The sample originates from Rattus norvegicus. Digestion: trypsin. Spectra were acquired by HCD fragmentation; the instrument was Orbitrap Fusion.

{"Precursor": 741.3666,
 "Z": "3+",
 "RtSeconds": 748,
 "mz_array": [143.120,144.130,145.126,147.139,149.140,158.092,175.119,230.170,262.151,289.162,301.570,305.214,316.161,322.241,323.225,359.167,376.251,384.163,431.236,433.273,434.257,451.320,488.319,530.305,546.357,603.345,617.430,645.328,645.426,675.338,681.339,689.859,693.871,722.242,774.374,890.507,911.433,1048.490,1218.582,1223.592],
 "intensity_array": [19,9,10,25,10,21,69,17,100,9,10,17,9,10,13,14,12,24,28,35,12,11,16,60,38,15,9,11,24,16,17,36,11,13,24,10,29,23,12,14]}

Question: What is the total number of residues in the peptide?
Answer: 15 residues in total.

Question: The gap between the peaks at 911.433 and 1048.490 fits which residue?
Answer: The distance between the peaks is 137.057, which fits the residue mass of histidine (H), 137.059.

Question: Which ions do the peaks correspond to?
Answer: y1-NH3 158.09 | y1 175.12 | intact tag 305.21 | b1 433.27 | y4 530.31 | b2 546.36 | a3 617.43 | y5 645.33 | b3 645.43 | y6 774.37 | b5 890.51 | y7 911.43 | y8 1048.49

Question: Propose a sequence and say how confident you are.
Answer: [TMTpro]-QLVMNHM[Oxidation]HHEDQQVR, 0.95

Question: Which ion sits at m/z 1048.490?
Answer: The peak at m/z 1048.490 is y8: the last 8 residues (HHEDQQVR), charge 1+.